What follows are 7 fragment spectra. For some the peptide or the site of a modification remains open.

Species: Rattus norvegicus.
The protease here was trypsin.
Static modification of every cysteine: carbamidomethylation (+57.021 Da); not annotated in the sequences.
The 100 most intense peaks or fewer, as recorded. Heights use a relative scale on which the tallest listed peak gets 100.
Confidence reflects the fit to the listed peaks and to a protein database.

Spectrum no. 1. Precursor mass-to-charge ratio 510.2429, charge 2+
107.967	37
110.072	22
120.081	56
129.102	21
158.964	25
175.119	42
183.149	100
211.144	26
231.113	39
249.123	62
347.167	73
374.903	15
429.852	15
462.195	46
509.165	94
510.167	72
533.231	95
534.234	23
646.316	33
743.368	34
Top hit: EFPIAN[Deamidated]GDR, probability 0.99
Formula: C44H66N12O16
Taxon: Rattus norvegicus
Peak annotations: imm(F) = 120.081, y1 = 175.119, int. PI-CO = 183.149, int. PI = 211.144, a2 = 249.123, y3 = 347.167, y4 = 462.195, y5 = 533.231, y5 isotope = 534.234, y6 = 646.316, y7 = 743.368

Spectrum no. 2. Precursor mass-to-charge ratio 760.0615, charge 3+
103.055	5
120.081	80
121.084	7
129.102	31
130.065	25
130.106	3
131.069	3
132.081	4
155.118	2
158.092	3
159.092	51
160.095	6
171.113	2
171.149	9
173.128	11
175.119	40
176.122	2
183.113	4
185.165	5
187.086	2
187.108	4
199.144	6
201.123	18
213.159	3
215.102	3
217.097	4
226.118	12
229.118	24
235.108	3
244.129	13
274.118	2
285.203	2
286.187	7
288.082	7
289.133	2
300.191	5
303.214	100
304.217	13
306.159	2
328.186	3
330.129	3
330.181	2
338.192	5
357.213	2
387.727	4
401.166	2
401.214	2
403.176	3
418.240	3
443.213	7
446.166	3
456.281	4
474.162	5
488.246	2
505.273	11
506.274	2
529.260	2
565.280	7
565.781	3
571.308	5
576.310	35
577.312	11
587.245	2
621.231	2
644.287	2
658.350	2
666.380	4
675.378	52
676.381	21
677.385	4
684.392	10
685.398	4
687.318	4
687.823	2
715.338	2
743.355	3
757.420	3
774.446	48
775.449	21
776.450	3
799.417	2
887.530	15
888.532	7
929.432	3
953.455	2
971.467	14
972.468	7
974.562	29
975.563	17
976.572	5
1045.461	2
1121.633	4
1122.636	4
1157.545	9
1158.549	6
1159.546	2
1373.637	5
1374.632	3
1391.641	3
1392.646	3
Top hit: EQ[Deamidated]VRLDQETGFSITELQRK, probability 0.35 / EQVRLDQ[Deamidated]ETGFSITELQRK, probability 0.30 / something else, probability 0.35
Peak annotations under the best match: imm(F) = 120.081, imm(F) isotope = 121.084, y1-H2O = 129.102, y1-H2O isotope = 130.106, y2-H2O = 285.203, y2-NH3 = 286.187, y2 = 303.214, y2 isotope = 304.217, y6++ = 387.727, b12-H2O++ = 687.318, b12-H2O++ isotope = 687.823, y6-NH3 = 757.420, y6 = 774.446, y6 isotope = 775.449, y6 2nd isotope = 776.450, y7 = 887.530, y7 isotope = 888.532, y8 = 974.562, y8 isotope = 975.563, y8 2nd isotope = 976.572, y9 = 1121.633, y9 isotope = 1122.636, b10 = 1157.545, b10 isotope = 1158.549, b10 2nd isotope = 1159.546, b12-H2O = 1373.637, b12-H2O isotope = 1374.632, b12 = 1391.641, b12 isotope = 1392.646

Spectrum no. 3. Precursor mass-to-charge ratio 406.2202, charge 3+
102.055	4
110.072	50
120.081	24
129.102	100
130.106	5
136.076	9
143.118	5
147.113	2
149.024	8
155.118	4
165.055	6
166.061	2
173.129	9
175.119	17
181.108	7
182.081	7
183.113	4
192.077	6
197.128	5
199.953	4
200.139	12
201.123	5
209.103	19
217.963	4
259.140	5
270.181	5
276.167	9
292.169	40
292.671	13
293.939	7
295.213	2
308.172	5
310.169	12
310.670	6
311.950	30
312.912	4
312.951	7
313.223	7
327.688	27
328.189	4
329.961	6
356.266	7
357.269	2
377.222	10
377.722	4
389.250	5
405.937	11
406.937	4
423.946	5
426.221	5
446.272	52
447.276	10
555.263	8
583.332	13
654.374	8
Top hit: LSTM[Oxidation]LAHSAIR with an M+1 precursor, probability 0.90
Formula: C51H90N16O16S
Taxon: Rattus norvegicus
Peak annotations: imm(H) = 110.072, a2 = 173.129, y1 = 175.119, b2-H2O = 183.113, b2 = 201.123, y5++ = 292.169, y5++ isotope = 292.671, y6++ = 327.688, y6++ isotope = 328.189, y4 = 446.272, y4 isotope = 447.276, y5 = 583.332, y6 = 654.374

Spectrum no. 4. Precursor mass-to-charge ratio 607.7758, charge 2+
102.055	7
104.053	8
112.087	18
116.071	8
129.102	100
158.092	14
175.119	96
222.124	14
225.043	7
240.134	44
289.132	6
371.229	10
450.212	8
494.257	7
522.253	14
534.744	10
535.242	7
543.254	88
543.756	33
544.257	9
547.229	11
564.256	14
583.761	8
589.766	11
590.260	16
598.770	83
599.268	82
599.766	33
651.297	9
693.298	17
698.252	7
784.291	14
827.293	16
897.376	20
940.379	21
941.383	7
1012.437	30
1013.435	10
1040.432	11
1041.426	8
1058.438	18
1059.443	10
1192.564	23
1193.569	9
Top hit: EKIEENGSMR with a sodium ion in place of a proton (+21.982 Da) (unlocalised), probability 0.90
Peak annotations: a1 = 102.055, imm(M) = 104.053, imm(R-NH3) = 112.087, y1-NH3 = 158.092, y1 = 175.119, b2-H2O = 240.134, y2-NH3 = 289.132, b3 = 371.229, y4 = 450.212, a4 = 494.257, b4 = 522.253, y9-NH3++ = 534.744, y9-NH3++ isotope = 535.242, y9++ = 543.254, y9++ isotope = 543.756, y9++ 2nd isotope = 544.257, y5-NH3 = 547.229, y5 = 564.256, precursor-H2O++ = 598.770, precursor-H2O++ isotope = 599.268, precursor-H2O++ 2nd isotope = 599.766, b5 = 651.297, y6 = 693.298, y7-NH3 = 827.293, y8-NH3 = 940.379, y8-NH3 isotope = 941.383, a9 = 1012.437, a9 isotope = 1013.435, b9 = 1040.432

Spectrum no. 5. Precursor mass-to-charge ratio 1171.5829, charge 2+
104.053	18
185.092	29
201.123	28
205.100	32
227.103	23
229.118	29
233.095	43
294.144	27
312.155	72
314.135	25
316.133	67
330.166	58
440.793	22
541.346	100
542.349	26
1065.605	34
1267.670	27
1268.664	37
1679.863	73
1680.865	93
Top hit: EVTMTTPESVSDFYTLPVGIR, probability 0.90
Formula: C104H164N24O35S
Taxon: Rattus norvegicus
Peptide ends: one end was not made by the enzyme
Peak annotations: imm(M) = 104.053, a2 = 201.123, int. TM-CO = 205.100, int. PE = 227.103, b2 = 229.118, int. TM = 233.095, b3-H2O = 312.155, int. PES = 314.135, b3 = 330.166, y5 = 541.346, y5 isotope = 542.349, y9 = 1065.605, y11 = 1267.670, y11 isotope = 1268.664, y15 = 1679.863, y15 isotope = 1680.865

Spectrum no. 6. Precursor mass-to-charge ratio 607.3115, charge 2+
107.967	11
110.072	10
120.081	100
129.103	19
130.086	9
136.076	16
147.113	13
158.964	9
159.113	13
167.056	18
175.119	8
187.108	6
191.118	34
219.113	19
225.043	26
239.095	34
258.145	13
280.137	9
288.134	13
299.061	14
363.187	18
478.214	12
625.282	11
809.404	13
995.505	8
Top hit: AFSVALFN[Deamidated]SEK, probability 0.99
Formula: C56H84N12O18
Peak annotations: imm(F) = 120.081, y1-H2O = 129.103, y1-NH3 = 130.086, y1 = 147.113, int. SV-CO = 159.113, int. SV = 187.108, a2 = 191.118, b2 = 219.113, y2-H2O = 258.145, b3-H2O = 288.134, y3 = 363.187, y4 = 478.214, y5 = 625.282, y7 = 809.404, y9 = 995.505

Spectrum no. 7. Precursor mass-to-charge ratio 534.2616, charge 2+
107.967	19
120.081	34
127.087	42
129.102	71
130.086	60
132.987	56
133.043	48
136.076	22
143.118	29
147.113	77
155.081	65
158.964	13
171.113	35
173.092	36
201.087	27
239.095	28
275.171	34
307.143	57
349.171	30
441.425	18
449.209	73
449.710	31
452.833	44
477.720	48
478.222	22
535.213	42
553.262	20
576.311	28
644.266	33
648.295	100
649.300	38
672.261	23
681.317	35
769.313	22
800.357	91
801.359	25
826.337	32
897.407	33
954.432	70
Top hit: LGPGVSDICK plus a sodium ion in place of a proton (+21.982 Da), site not determined, probability 0.90
Taxon: Rattus norvegicus
Peak annotations: int. GP-CO = 127.087, y1-H2O = 129.102, y1-NH3 = 130.086, imm(C(cam)) = 133.043, a2 = 143.118, y1 = 147.113, int. GP = 155.081, b2 = 171.113, y2 = 307.143, y8++ = 449.209, y8++ isotope = 449.710, y9++ = 477.720, y9++ isotope = 478.222, y5 = 644.266, b7 = 648.295, b7 isotope = 649.300, y7 = 800.357, y7 isotope = 801.359, y8 = 897.407, y9 = 954.432